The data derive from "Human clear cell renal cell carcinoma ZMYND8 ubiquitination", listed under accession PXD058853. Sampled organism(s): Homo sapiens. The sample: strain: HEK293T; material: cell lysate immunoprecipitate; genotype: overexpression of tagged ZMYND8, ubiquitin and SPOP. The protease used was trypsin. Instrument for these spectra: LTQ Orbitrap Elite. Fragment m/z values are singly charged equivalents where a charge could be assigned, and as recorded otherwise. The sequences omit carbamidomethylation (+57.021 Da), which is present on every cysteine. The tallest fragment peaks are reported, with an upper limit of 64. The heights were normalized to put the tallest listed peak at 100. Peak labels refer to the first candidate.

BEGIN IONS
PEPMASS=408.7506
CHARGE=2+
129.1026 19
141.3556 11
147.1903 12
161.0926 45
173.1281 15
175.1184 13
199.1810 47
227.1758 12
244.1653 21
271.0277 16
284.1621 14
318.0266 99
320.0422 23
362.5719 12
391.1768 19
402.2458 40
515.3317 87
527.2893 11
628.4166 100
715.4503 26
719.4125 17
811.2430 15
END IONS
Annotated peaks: 175.1184 y1+ +R, 402.2458 y3+ +QV, 515.3317 y4+ +L, 628.4166 y5+ +L, 715.4503 y6+ +S, 284.1621 b3-H2O+, 161.0926 a2+, 199.1810 int. LL-CO, 227.1758 int. LL
Peptide call: TSLLQVR 99%
Modified residues: none
Molecular formula: C35H65N11O11
Calculated monoisotopic mass: 815.4865 Da
Mass error: +0.2 ppm
Share of listed intensity explained: 57%
Bond coverage: 5 of 6
Neutral mass: 815.487 Da
Specificity: one end was not made by the enzyme